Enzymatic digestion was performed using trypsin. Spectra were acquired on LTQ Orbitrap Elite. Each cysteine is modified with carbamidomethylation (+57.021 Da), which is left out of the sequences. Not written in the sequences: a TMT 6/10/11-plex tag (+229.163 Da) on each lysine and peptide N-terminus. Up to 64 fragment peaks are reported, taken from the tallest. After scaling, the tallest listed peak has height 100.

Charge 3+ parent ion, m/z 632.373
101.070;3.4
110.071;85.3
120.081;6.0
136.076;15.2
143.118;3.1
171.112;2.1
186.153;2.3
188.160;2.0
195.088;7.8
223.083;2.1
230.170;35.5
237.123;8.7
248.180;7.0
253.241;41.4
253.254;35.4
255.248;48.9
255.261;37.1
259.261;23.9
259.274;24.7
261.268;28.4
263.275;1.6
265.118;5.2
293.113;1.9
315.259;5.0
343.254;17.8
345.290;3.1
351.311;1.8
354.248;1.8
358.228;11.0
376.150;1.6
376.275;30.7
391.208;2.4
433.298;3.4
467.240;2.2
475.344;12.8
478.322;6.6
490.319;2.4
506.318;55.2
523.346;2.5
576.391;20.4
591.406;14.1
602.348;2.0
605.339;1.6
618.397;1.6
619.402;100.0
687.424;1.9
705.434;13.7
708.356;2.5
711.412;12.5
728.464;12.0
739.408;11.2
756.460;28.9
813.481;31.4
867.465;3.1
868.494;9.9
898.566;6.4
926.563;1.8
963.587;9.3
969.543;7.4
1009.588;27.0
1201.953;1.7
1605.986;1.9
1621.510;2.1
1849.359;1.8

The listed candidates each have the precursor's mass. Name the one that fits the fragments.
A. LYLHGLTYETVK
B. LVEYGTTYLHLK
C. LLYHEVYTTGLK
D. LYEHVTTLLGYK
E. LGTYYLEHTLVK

Candidate A. For the b and y ions, the match counts are 12 for A, 2 for B, 4 for C, 3 for D and 3 for E.

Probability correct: 0.99
Peak assignments:
110.071	imm H
136.076	imm Y
143.118	int. GL-CO
171.112	int. GL
195.088	int. HG
230.170	whole tag
237.123	int. TY-CO
265.118	int. TY
293.113	int. YE
315.259	a1
343.254	b1
376.275	y1
475.344	y2
478.322	a2
506.318	b2
576.391	y3
591.406	a3
619.402	b3
687.424	y4-H2O
705.434	y4
728.464	a4
756.460	b4
813.481	b5
868.494	y5
898.566	a6
926.563	b6
969.543	y6